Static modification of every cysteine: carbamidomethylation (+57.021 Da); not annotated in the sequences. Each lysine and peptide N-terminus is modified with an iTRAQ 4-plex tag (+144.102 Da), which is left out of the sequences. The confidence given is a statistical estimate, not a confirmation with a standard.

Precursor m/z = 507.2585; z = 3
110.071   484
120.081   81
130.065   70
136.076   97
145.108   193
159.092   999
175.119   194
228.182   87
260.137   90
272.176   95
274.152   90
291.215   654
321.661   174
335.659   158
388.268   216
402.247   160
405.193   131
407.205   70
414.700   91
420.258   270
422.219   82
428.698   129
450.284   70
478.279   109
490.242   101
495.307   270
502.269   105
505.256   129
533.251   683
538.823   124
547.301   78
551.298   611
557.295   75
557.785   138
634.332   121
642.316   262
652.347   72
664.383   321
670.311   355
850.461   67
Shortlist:
  EMQHWIMEK: 99%
Elemental formula: C62[13C]6H106N16[15N]2O17S2 | Error: -2.0 ppm | Source protein: 45 kDa calcium-binding protein (Sdf4, Q61112) | Organism: Mus musculus | Order not shown by the fragments: none
Fragment ions:
immonium H 110.071
intact tag 145.108
immonium W 159.092
b1+ 274.152
y1+ 291.215
b4++ 335.659
y2-H2O+ 402.247
b2+ 405.193
y2+ 420.258
b5++ 428.698
a3+ 505.256
b3+ 533.251
y3+ 551.298
a4+ 642.316
y4+ 664.383
b4+ 670.311
y5+ 850.461

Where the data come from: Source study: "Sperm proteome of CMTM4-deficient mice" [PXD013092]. The sample material stems from Mus musculus. The sample: material: sperm; itraq mix: Cmtm4 knockout and wild type. Protease for the digest: trypsin. Recorded on Q Exactive.